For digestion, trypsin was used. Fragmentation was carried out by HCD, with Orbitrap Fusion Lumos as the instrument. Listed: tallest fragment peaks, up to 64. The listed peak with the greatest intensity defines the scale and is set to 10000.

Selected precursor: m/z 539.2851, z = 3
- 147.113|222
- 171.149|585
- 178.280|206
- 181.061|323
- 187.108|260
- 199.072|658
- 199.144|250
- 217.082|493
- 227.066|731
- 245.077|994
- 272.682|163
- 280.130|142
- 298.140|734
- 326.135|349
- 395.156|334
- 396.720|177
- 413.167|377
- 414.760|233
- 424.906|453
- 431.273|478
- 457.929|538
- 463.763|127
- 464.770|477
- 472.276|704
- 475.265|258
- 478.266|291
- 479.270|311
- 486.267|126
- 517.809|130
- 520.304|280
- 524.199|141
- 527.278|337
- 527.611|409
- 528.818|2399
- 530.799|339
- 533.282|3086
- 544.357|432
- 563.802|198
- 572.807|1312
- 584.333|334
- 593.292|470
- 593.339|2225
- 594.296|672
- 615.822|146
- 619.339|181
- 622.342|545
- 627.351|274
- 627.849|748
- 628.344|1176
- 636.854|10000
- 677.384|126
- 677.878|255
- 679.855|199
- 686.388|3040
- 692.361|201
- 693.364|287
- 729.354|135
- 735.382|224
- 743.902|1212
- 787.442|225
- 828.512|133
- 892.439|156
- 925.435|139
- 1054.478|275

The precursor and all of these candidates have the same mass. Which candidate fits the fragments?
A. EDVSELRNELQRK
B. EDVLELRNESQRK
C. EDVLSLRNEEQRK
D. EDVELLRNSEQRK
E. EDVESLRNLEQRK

EDVSELRNELQRK, listed as A. b and y ions with a match: 13 for A, 8 for B, 8 for C, 8 for D and 11 for E.

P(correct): 99%
Fragment matches: y1 147.113; VS internal 187.108; a2 217.082; b2-H2O 227.066; b2 245.077; y4²⁺ 272.682; b3-H2O 326.135; b4-H2O 413.167; y10³⁺ 424.906; y3 431.273; y11³⁺ 457.929; y7-NH3²⁺ 463.763; y7²⁺ 472.276; SELR internal 486.267; y8-NH3²⁺ 520.304; y8²⁺ 528.818; parent-H2O³⁺ 533.282; y4 544.357; y9-H2O²⁺ 584.333; b10²⁺ 593.292; y9²⁺ 593.339; y10-H2O²⁺ 627.849; y10-NH3²⁺ 628.344; y10²⁺ 636.854; y11-H2O²⁺ 677.384; y11-NH3²⁺ 677.878; y11²⁺ 686.388; y12²⁺ 743.902; y6 787.442; b8-H2O 925.435; b9-H2O 1054.478